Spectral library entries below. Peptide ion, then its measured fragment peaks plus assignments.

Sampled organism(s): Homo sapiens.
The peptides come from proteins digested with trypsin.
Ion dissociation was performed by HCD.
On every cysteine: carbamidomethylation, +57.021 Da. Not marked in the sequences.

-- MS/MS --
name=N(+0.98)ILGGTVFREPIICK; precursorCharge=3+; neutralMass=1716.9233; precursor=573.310
M/Z	Height	annotation
101.072	0.063
102.056	0.080	imm. E
103.055	0.033
110.072	0.163
115.087	0.037
116.071	0.030
120.081	0.680	imm. F
129.066	0.046
129.102	0.508	y1-H2O
130.065	0.065
130.086	0.165	y1-NH3
131.118	0.027
133.043	0.083	imm. C(cam)
133.061	0.026
136.076	0.350
141.066	0.034
141.102	0.033
143.118	0.050
147.113	0.200	y1
155.118	0.110
157.134	0.065
158.093	0.040
159.092	0.074
169.133	0.041
171.113	0.056
171.149	0.037
173.129	0.052
175.119	0.164
177.102	0.064
183.113	0.090
183.149	0.051
185.129	0.029
185.165	0.080
186.124	0.026
187.072	0.037
187.108	0.044
187.144	0.052
191.118	0.052
197.128	0.072
198.087	0.030	int. GGT-H2O
199.107	0.044
199.181	0.057
200.140	0.034
201.123	1.000	a2
211.144	0.037
213.160	0.027
215.140	0.078
216.098	0.027	int. GGT
216.136	0.025
217.134	0.044
219.114	0.054
226.119	0.031
228.134	0.034	int. LGG
229.118	0.254	b2
240.135	0.026	int. GTV-H2O
244.093	0.033
245.129	0.027
258.145	0.026	int. GTV
260.196	0.031
271.122	0.027
272.106	0.035
274.124	0.043
277.216	0.027
286.139	0.038
288.203	0.033
289.131	0.067	y2-H2O
290.116	0.054	y2-NH3
290.150	0.029
297.156	0.029
307.143	0.343	y2
420.229	0.067	y3
444.226	0.034
446.348	0.030
491.265	0.031
494.224	0.025
516.313	0.026
571.320	0.038
618.339	0.029
630.360	0.038	y5
643.321	0.029
656.373	0.117	b7
660.356	0.029	y11(2+)
682.422	0.032
688.871	0.098	y12(2+)
689.372	0.104	y12(2+) isotope
720.367	0.059
745.423	0.057	y13(2+)
745.916	0.065
747.378	0.051
769.453	0.036
860.456	0.037
900.479	0.025
929.520	0.060
957.518	0.112
1042.604	0.132
1062.567	0.031	y8
1070.597	0.162
1155.695	0.061
1183.691	0.078
1184.676	0.039
Confidence: 0.90

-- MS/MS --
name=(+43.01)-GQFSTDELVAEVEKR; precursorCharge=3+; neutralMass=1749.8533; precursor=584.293
M/Z	Height	annotation
101.035	0.076	b1
101.071	0.330	imm. Q
102.055	0.329	imm. E
104.053	0.136
110.072	0.291
115.087	0.071
118.062	0.106
120.081	1.000	imm. F
129.066	0.162
129.102	0.428
130.087	0.176
136.076	0.290
141.066	0.120
141.102	0.078
143.118	0.122
147.113	0.323
157.098	0.065
157.134	0.081
159.077	0.063
159.092	0.087
161.092	0.066
167.081	0.062
169.061	0.095
169.098	0.087
169.134	0.068
171.076	0.073
171.114	0.064
172.116	0.090
173.092	0.068
173.129	0.170
175.119	0.414	y1
183.113	0.076
183.149	0.201
185.093	0.113
185.129	0.059
185.165	0.063
186.088	0.274
187.071	0.108
187.145	0.200
189.087	0.092
197.129	0.085
198.080	0.060
199.072	0.065
199.108	0.069
199.145	0.061
199.181	0.108
201.088	0.074
201.123	0.395
207.113	0.076
211.145	0.135
212.105	0.058
213.088	0.119
215.139	0.265
217.081	0.125
217.137	0.265
221.990	0.076
227.102	0.118
228.134	0.062
229.093	0.189	b2
229.119	0.119
229.155	0.514
235.109	0.063
240.135	0.063
242.150	0.131
243.132	0.117
245.077	0.119
245.133	0.079
254.114	0.127
258.146	0.079
272.125	0.072
284.123	0.124
303.213	0.176	y2
339.205	0.125	int. VEK-H2O
346.127	0.091	int. TDE
357.213	0.065	int. VEK
358.163	0.105	int. DEL
416.280	0.132
433.160	0.080	int. STDE
448.332	0.123
450.233	0.071
466.344	0.077
514.253	0.093
531.326	0.088	y4
555.258	0.062
567.268	0.094
660.375	0.096	y5
662.334	0.059
688.355	0.068	y12(2+)
721.362	0.062
731.405	0.461	y6
761.894	0.058	y13(2+)
762.395	0.062	y13(2+) isotope
827.402	0.086
830.474	0.290	y7
854.447	0.071
855.439	0.058
926.476	0.072
943.561	0.147	y8
950.509	0.094
1187.626	0.071	y10
Confidence: 0.99

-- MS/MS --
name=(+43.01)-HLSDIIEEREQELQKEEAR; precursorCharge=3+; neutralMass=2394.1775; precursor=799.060
M/Z	Height	annotation
166.061	0.050
172.072	0.743
173.128	0.077
175.119	0.139	y1
178.133	0.058
181.072	0.559	b1
201.123	0.050
212.103	0.057
213.087	0.085
215.139	0.047
216.134	0.045
223.108	0.066
223.155	0.350
226.118	0.303
235.119	0.124
237.134	0.073
240.134	0.158
244.129	0.185
246.156	0.349	y2
249.134	0.170
251.150	0.422
260.196	0.094
265.118	0.055
265.191	0.061
268.128	0.052
278.113	0.101
285.155	0.226
294.156	0.157	b2
316.149	0.054	int. LSD
318.156	0.064
323.171	0.074
342.129	0.129
343.197	0.121
346.150	0.067
351.166	0.236
361.243	0.102
364.160	0.223
368.192	0.217	int. QKE-H2O
369.181	0.065
375.198	0.097	y3
386.204	0.067	int. QKE
429.163	0.085
437.250	0.053
453.209	0.049
461.177	0.105
479.188	0.319
480.258	0.112
503.320	0.144
504.245	0.056	y4
564.278	0.128
569.404	0.049
592.277	0.089
618.346	0.052
632.337	0.063	y5
644.290	0.136
668.321	0.050
708.368	0.161	y11(2+)
760.392	0.069	y6
762.359	0.143
763.879	0.059	y12-H2O(2+)
772.885	0.294	y12(2+)
778.726	0.051
779.394	0.093
784.733	0.216
787.390	0.076
793.395	0.090	precursor-NH3(3+)
793.727	0.151	precursor-NH3(3+) isotope
818.899	0.106
830.886	0.045
831.386	0.051
832.893	0.089
834.929	0.127
837.408	0.227	y13(2+)
857.422	0.050
866.925	0.143
867.425	0.187
873.484	0.084	y7
885.432	0.065	y14-NH3(2+)
893.949	0.347	y14(2+)
897.442	0.061
905.950	0.213
923.945	0.063
941.979	0.050	y15-NH3(2+)
950.490	0.509	y15(2+)
974.482	0.055
999.488	0.064	y16-NH3(2+)
1002.510	0.045
1008.007	0.355	y16(2+)
1025.562	0.271
1027.553	0.055
1042.519	0.074	y17-H2O(2+)
1043.011	0.113	y17-NH3(2+)
1051.523	1.000	y17(2+)
1089.560	0.241
1099.555	0.085	y18-NH3(2+)
1108.063	0.577	y18(2+)
1230.542	0.045
1242.497	0.077
1243.520	0.049
1372.613	0.060
Confidence: 0.90

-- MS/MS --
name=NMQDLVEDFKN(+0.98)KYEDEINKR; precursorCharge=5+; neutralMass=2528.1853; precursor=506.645
M/Z	Height	annotation
101.071	0.162	imm. Q
102.055	0.336	imm. E
104.053	0.564	imm. M
120.081	0.770	imm. F
129.102	0.799
136.076	1.000	imm. Y
137.116	0.291
153.066	0.137
157.133	0.120
159.058	0.109
159.092	0.185
170.092	0.586
173.128	0.123
175.119	0.459	y1
185.128	0.174
185.165	0.163
187.090	0.127
201.123	0.750	int. DL-CO
217.081	0.113	int. ED-CO
218.096	0.447	a2
227.067	0.110	int. ED-H2O
229.064	0.126	b2-NH3
229.118	0.357	int. DL
230.083	0.106
233.164	0.101
239.149	0.478
244.094	0.141	int. QD
244.130	0.096	int. KN(+0.98)
245.076	0.097	int. ED
246.090	0.185	b2
260.628	0.141
276.169	0.111	int. FK
321.190	0.147	y5-H2O(2+)
330.197	0.175	y5(2+)
340.096	0.150
349.169	0.150
387.715	0.097
396.956	0.106
397.207	0.118
417.256	0.269	y3
437.214	0.603	y10(3+)
479.915	0.125	y11(3+)
484.903	0.106
486.034	0.103
489.175	0.275	b4
520.248	0.381
521.761	0.114
522.260	0.205
528.939	0.574	y12(3+)
530.341	0.125	y4
533.760	0.242	y8(2+)
557.298	0.151
567.281	0.682	y13(3+)
567.529	0.541
578.296	0.103
584.249	0.950	b5-H2O
586.237	0.130
591.834	0.137
595.812	0.097
597.815	0.281	y9(2+)
598.304	0.221
602.256	0.122	b5
604.292	0.706
610.295	0.815	y14(3+)
617.242	0.096
627.313	0.146
627.800	0.099
633.338	0.173
637.317	0.148
639.343	0.096
643.317	0.726	y15(3+)
646.307	0.107
655.322	0.627	y10(2+)
659.388	0.226	y5
659.833	0.154
660.316	0.115
681.002	0.099
681.345	0.207
692.833	0.123
697.334	0.276
702.403	0.165
704.377	0.150
715.356	0.096
716.367	0.115
719.362	0.309
719.880	0.157
720.007	0.139
724.851	0.106
733.373	0.132
748.335	0.136
750.355	0.109
756.372	0.149
768.374	0.181
774.410	0.254	y6
792.902	0.170	y12(2+)
819.372	0.423
850.417	0.184	y13(2+)
903.449	0.134	y7
914.939	0.201	y14(2+)
1066.519	0.169	y8
Confidence: 0.99

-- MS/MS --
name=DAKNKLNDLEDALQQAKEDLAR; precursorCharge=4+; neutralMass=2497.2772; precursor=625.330
M/Z	Height	annotation
101.071	0.236	imm. Q
102.055	0.203	imm. E
110.072	0.175
120.081	0.793
129.066	0.151
129.102	1.000
130.065	0.158
130.086	0.107
133.043	0.052
136.076	0.480
141.065	0.073
141.102	0.099
143.118	0.124
147.076	0.121
147.113	0.166
155.081	0.054
157.134	0.084
158.092	0.067	y1-NH3
159.076	0.345	a2
159.091	0.104
169.098	0.053
169.133	0.066
171.112	0.087
173.092	0.057
173.128	0.078
175.072	0.080
175.119	0.397	y1
183.113	0.063
183.149	0.164
185.128	0.063
185.165	0.065
186.123	0.148
187.072	0.128	b2
187.144	0.077
197.128	0.138
199.180	0.108
200.139	0.095
201.123	0.207
211.144	0.096
213.087	0.122
213.159	0.053
214.118	0.066
215.139	0.145
219.149	0.207
223.108	0.096
226.119	0.103
229.116	0.079
230.077	0.084
240.097	0.075
242.150	0.088
243.134	0.055
245.076	0.062
247.143	0.074
249.159	0.057
262.118	0.058
288.202	0.117
316.113	0.085	int. EDA
329.191	0.081
343.160	0.077	int. LND
359.240	0.250	y3
361.186	0.083
392.717	0.061	b7(2+)
429.202	0.064	b4
450.229	0.054	b8(2+)
457.244	0.073	y4-NH3
474.268	0.137	y4
487.263	0.086
520.776	0.075	y9-H2O(2+)
521.273	0.151	y9-NH3(2+)
557.308	0.059	b5
558.299	0.137
585.293	0.067	y5-H2O
586.323	0.103	y10(2+)
603.309	0.265	y5
621.841	0.122	y11(2+)
657.356	0.076
664.323	0.059	b12(2+)
670.369	0.052
671.339	0.057
679.355	0.155	y12(2+)
687.340	0.077
696.411	0.060
708.367	0.062
731.406	0.255	y6
734.875	0.070	y13-H2O(2+)
735.374	0.084	y13-NH3(2+)
743.879	0.175	y13(2+)
800.425	0.082	y14(2+)
802.439	0.333	y7
830.478	0.107
858.431	0.057
899.446	0.055	b8
913.477	0.108	y8-NH3
920.449	0.103
921.449	0.104
930.499	0.241	y8
958.005	0.105
993.540	0.088
1041.537	0.068	y9-NH3
1058.554	0.136	y9
Confidence: 0.99